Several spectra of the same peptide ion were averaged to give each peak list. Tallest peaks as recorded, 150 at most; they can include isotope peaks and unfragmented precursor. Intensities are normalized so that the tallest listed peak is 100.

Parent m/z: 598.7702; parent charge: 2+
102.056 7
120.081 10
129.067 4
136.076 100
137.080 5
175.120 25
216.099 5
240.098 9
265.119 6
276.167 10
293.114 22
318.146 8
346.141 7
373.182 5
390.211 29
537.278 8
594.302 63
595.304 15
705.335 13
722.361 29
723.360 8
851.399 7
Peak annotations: y1 +R 175.120, y3 +SQ 390.211, y4 +F 537.278, y5 +G 594.302, y6 +Q 722.361, y7 +E 851.399, b3 +Q[Gln->pyro-Glu]AY 346.141, y3-NH3 373.182, y6-NH3 705.335, a3 318.146, internal-SQ 216.099, internal-YE-CO 265.119, internal-YE 293.114, immonium E 102.056, immonium F 120.081, immonium Y 136.076, immonium Y iso1 137.080, y5 iso1 595.304, y6 iso1 723.360
What it could be:
1. Q[Gln->pyro-Glu]AYEQGFSQR: 0.99
Modifications: cyclisation to pyroglutamate on Q1
Molecular formula: C52H73N15O18
Theoretical neutral mass: 1195.5258 Da
Share of listed intensity explained: 94%
Taxon: Escherichia coli

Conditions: The specimen is from Escherichia coli. Fragmentation used: HCD.